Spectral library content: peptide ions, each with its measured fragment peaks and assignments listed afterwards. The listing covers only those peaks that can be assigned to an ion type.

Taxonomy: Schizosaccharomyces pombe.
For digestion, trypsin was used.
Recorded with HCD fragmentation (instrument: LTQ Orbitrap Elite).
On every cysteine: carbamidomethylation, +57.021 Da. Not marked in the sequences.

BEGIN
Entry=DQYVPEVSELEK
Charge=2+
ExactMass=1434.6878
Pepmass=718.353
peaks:
- 1192.606	16 <y10+>
- 1029.546	13 <y9+>
- 930.478	100 <y8+>
- 912.464	2 <y8-H2O+>
- 833.424	1 <y7+>
- 704.379	1 <y6+>
- 655.330	2 <internal PEVSEL>
- 605.318	2 <y5+>
- 506.225	10 <b4+>
- 489.199	2 <b4-NH3+>
- 478.229	4 <a4+>
- 465.743	4 <y8++>
- 407.156	45 <b3+>
- 390.130	2 <b3-NH3+>
- 389.145	1 <b3-H2O+>
- 379.161	2 <a3+>
- 292.129	2 <internal QY>
- 244.093	41 <b2+>
- 227.066	3 <b2-NH3+>
- 226.082	1 <b2-H2O+>
- 216.098	1 <a2+>
- 147.112	2 <y1+>
- 136.075	1 <imm. Y>
END
Chance of being right: 0.99

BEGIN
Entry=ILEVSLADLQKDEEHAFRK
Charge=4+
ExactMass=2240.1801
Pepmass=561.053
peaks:
- 1031.498	5 <y8+>
- 1008.504	8 <y17++ M+1>
- 1008.009	5 <y17++>
- 943.491	23 <y16++>
- 893.956	77 <y15++>
- 850.438	18 <y14++>
- 793.900	47 <y13++>
- 785.386	5 <y13-NH3++>
- 758.378	24 <y12++>
- 710.039	46 <y18+++>
- 700.865	10 <y11++>
- 672.344	85 <y17+++>
- 658.374	4 <y5+>
- 644.330	6 <y10++>
- 635.811	3 <y10-NH3++>
- 629.330	49 <y16+++>
- 596.307	48 <y15+++>
- 567.293	13 <y14+++>
- 557.046	9 <parent-NH3++++ M+1>
- 556.794	8 <parent-NH3++++>
- 556.548	3 <parent-H2O++++>
- 529.936	6 <y13+++ M+1>
- 529.606	5 <y13+++>
- 521.320	8 <y4+>
- 516.247	7 <y8++>
- 429.233	4 <internal LEVS>
- 428.214	5 <internal ADLQ>
- 394.214	5 <y6++>
- 356.217	16 <b3+>
- 342.204	6 <internal LEV>
- 329.695	6 <y5++>
- 316.150	8 <internal EVS>
- 298.139	7 <internal EVS-H2O>
- 243.134	27 <internal LE>
- 229.118	10 <internal EV>
- 227.175	59 <b2+>
- 215.139	9 <internal LE-CO>
- 211.108	5 <internal EV-H2O>
- 201.123	38 <internal SL>
- 199.180	100 <a2+>
- 183.113	6 <internal SL-H2O>
- 173.129	7 <internal SL-CO>
- 129.102	15 <y1-H2O+>
- 120.081	5 <imm. F>
END
Chance of being right: 0.99

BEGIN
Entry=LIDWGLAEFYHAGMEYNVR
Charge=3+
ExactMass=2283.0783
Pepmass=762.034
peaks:
- 1586.707	3 <y13+>
- 1515.657	3 <y12+>
- 1386.610	3 <y11+>
- 1239.551	6 <y10+>
- 1086.492	11 <y18++ M+1>
- 1085.999	7 <y18++>
- 1076.494	13 <y9+>
- 1029.461	100 <y17++>
- 1020.961	7 <y17-NH3++>
- 1020.453	3 <y17-H2O++>
- 971.948	38 <y16++>
- 939.436	13 <y8+>
- 878.908	60 <y15++>
- 868.399	14 <y7+>
- 850.395	15 <y14++>
- 811.382	1 <y6+>
- 793.855	27 <y13++>
- 758.337	8 <y12++>
- 756.035	3 <parent-H2O+++>
- 698.388	3 <b6+>
- 693.813	7 <y11++>
- 680.344	3 <y5+>
- 620.278	2 <y10++>
- 585.305	4 <b5+>
- 551.293	4 <y4+>
- 538.754	3 <y9++>
- 528.284	4 <b4+>
- 472.217	7 <internal IDWG>
- 359.134	8 <internal DWG>
- 348.153	1 <internal AEF>
- 342.202	26 <b3+>
- 302.112	5 <internal DW>
- 301.128	2 <internal YH>
- 274.118	7 <internal DW-CO>
- 244.108	1 <internal WG>
- 229.118	2 <internal ID>
- 227.176	31 <b2+>
- 199.180	89 <a2+>
- 175.119	3 <y1+>
- 159.091	6 <imm. W>
END
Chance of being right: 0.99

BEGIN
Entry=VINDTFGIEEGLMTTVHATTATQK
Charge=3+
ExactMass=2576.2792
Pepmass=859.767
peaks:
- 1717.847	5 <y16+>
- 1588.811	4 <y15+>
- 1459.757	6 <y14+>
- 1289.650	11 <y12+>
- 1239.606	3 <y23++>
- 1183.070	79 <y22++>
- 1174.072	8 <y22-H2O++>
- 1158.608	11 <y11+>
- 1126.050	25 <y21++>
- 1117.045	3 <y21-H2O++>
- 1068.535	34 <y20++>
- 1057.559	8 <y10+>
- 1018.011	66 <y19++>
- 1009.008	2 <y19-H2O++>
- 989.491	2 <b9+>
- 956.509	7 <y9+>
- 944.477	99 <y18++>
- 935.979	6 <y18-H2O++ M+1>
- 935.470	4 <y18-H2O++>
- 915.967	14 <y17++>
- 857.449	18 <y8+>
- 854.094	22 <parent-NH3+++>
- 853.766	9 <parent-H2O+++>
- 850.419	7 <y16-H2O++>
- 843.423	3 <b8-NH3+>
- 842.435	3 <b8-H2O+>
- 794.902	19 <y15++>
- 789.384	8 <y22+++ M+1>
- 789.050	4 <y22+++>
- 747.370	6 <b7+>
- 730.383	18 <y14++>
- 720.386	9 <y7+>
- 690.346	8 <b6+>
- 673.321	4 <b6-NH3+>
- 672.336	7 <b6-H2O+>
- 662.353	3 <a6+>
- 649.356	5 <y6+>
- 645.330	5 <y12++>
- 579.810	4 <y11++>
- 548.300	3 <y5+>
- 543.277	21 <b5+>
- 525.267	7 <b5-H2O+>
- 478.195	4 <internal NDTF>
- 447.256	3 <y4+>
- 444.208	4 <internal INDT>
- 442.229	16 <b4+>
- 429.232	4 <y8++>
- 376.218	5 <y3+>
- 343.163	4 <internal IND>
- 331.125	13 <internal NDT>
- 327.202	14 <b3+>
- 313.111	7 <internal NDT-H2O>
- 275.172	3 <y2+>
- 230.077	11 <internal ND>
- 228.134	4 <internal IN>
- 213.160	52 <b2+>
- 185.165	100 <a2+>
- 147.112	3 <y1+>
- 129.102	2 <y1-H2O+>
END
Chance of being right: 0.99